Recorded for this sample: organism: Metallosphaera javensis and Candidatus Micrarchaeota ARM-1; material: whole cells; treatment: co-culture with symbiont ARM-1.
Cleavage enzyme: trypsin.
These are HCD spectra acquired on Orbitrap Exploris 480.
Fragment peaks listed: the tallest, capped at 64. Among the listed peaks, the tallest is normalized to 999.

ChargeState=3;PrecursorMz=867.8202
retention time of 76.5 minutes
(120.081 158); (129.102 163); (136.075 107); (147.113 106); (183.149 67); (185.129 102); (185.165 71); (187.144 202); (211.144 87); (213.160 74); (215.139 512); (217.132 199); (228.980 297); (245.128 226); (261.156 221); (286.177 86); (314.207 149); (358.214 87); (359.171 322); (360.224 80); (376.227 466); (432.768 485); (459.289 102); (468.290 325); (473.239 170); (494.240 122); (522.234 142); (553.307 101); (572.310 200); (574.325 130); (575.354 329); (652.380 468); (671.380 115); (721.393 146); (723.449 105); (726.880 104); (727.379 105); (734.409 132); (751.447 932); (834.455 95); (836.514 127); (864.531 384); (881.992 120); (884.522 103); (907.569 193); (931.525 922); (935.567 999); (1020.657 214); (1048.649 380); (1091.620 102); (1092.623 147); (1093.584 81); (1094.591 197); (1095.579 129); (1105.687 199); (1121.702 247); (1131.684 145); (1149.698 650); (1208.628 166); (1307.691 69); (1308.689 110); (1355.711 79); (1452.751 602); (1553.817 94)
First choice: REPLGVVLAITPFNYPLFDVVNK
Confidence: very high
Modifications: none
Formula: C124H193N29O32
Calculated mass: 2600.4366 Da
Precursor error: +0.8 ppm
Matched intensity: 86%
Bonds covered: 17 of 22
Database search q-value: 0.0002
Measured neutral mass: 2600.439 Da
Order not fixed by the main ion series: R1-G5, P16-L17
Fragment assignments:
147.113  y1 +K
261.156  y2 +N
360.224  y3 +V
459.289  y4 +V
574.325  y5 +D
721.393  y6 +F
931.525  y8 +PL
1094.591  y9 +Y
1208.628  y10 +N
1355.711  y11 +F
1452.751  y12 +P
726.880  y12(2+)
1553.817  y13 +T
553.307  b5
652.380  b6 +V
751.447  b7 +V
376.227  b7(2+)
864.531  b8 +L
432.768  b8(2+)
935.567  b9 +A
468.290  b9(2+)
1048.649  b10 +I
1149.698  b11 +T
575.354  b11(2+)
129.102  y1-18
1131.684  b11-18
723.449  a7
907.569  a9
1020.657  a10
1121.702  a11
183.149  internal-PL-28
185.129  internal-LA
185.165  internal-VL-28
187.144  internal-IT-28
211.144  internal-PL
213.160  internal-VL
215.139  internal-IT
217.132  internal-PF-28
245.128  internal-PF
286.177  internal-AIT
358.214  internal-PLF
359.171  internal-PFN
473.239  internal-PLFD
522.234  internal-PFNY
572.310  internal-PLFDV
671.380  internal-PLFDVV
120.081  imm F
136.075  imm Y
727.379  y12(2+) iso1